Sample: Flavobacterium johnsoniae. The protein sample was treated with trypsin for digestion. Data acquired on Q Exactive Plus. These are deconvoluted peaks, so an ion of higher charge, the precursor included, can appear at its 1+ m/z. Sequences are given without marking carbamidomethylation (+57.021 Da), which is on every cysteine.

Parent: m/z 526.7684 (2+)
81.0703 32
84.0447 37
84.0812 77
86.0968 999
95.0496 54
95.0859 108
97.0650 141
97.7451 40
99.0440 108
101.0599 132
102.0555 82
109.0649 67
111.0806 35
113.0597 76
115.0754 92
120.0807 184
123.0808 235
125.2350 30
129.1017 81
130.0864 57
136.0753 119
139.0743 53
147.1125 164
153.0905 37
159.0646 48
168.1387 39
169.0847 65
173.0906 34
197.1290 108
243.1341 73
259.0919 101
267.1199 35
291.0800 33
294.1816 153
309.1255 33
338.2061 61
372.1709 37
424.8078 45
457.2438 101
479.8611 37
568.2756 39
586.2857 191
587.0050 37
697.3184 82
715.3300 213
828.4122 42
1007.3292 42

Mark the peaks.
147.11 = y1; 294.18 = y2; 457.24 = y3; 586.29 = y4; 715.33 = y5; 828.41 = y6; 338.21 = b3; 129.10 = y1-H2O; 130.09 = y1-NH3; 568.28 = y4-H2O; 697.32 = y5-H2O; 84.04 = a1; 197.13 = a2; 243.13 = internal LE; 259.09 = internal EE; 84.08 = immonium K-NH3; 86.10 = immonium L/I; 102.06 = immonium E; 120.08 = immonium F; 136.08 = immonium Y

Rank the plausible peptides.
(pyro)-QLLEEYFK (0.99)

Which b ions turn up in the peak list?
b3.